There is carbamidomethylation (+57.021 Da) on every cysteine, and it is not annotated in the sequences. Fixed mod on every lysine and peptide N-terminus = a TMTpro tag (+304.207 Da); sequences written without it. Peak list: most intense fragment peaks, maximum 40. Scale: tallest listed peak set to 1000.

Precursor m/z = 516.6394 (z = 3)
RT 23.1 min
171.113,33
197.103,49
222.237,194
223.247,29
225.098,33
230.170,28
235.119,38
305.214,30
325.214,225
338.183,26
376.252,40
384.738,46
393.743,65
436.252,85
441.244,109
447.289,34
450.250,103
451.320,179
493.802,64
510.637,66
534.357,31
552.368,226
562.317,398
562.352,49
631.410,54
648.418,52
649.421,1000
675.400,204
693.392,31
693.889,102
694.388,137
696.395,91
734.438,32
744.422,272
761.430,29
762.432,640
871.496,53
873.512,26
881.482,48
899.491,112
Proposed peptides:
#1 AADISHPTK - 0.99
Chemical formula: C56[13C]14H116N14[15N]4O20
Calculated mass: 1546.8964 Da
Share of listed intensity explained: 83%
From protein: Dual specificity calcium/calmodulin-dependent 3',5'-cyclic nucleotide phosphodiesterase 1B (Pde1b, Q01065)
Fragment ions: 197.103 SH-CO internal, 225.098 SH internal, 235.119 HP internal, 305.214 tag ion, 325.214 y3++, 338.183 ISH internal, 376.252 b1+, 384.738 y4-H2O++, 393.743 y4++, 441.244 b6-H2O++, 447.289 b2+, 450.250 b6++, 451.320 y1+, 493.802 y6++, 510.637 prec-H2O+++, 534.357 y2-H2O+, 552.368 y2+, 562.317 b3+, 631.410 y3-H2O+, 649.421 y3+, 675.400 b4+, 734.438 a5+, 744.422 b5-H2O+, 762.432 b5+, 871.496 a6+, 873.512 y5+, 881.482 b6-H2O+, 899.491 b6+

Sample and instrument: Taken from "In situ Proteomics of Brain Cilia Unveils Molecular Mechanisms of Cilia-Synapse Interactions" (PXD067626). organism=Mus musculus. The sample: extract: streptavidin-enriched biotinylated proteins; fraction: fraction 5. The digest was prepared with trypsin. Fragmentation mode: HCD.